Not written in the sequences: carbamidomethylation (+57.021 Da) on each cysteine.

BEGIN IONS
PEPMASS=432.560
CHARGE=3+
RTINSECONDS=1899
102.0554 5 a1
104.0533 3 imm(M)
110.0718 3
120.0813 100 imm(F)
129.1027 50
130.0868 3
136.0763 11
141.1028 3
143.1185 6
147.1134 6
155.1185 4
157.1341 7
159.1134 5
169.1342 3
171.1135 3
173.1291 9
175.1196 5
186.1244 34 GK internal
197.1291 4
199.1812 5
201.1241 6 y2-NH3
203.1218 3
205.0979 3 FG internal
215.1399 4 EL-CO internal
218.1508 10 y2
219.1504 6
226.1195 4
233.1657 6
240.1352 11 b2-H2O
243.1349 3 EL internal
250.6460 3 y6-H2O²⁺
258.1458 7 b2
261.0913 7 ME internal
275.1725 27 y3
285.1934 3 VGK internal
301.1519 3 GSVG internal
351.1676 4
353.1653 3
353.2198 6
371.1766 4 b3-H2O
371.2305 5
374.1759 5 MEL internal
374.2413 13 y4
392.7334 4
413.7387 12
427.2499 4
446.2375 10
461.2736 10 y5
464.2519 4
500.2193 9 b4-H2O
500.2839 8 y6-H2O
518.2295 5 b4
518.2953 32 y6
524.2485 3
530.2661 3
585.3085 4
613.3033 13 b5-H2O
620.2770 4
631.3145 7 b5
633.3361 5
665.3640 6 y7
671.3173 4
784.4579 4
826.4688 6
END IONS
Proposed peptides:
1. EKMELFGSVGKA 99%
Monoisotopic mass: 1294.6591 Da
Intensity explained: 60%
Neutral mass: 1294.658 Da

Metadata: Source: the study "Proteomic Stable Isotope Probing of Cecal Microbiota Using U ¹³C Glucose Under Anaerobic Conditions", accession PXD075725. Conditions of this sample: organism: mouse cecal microbiota; treatment: 100% U-13C glucose labelling; medium: deoxygenated M9 medium with 0.3 g/L sodium thioglycolate; setting: anaerobic incubation. Proteolysis was carried out with trypsin. The instrument in this experiment was Orbitrap Fusion Lumos; ions were fragmented by HCD.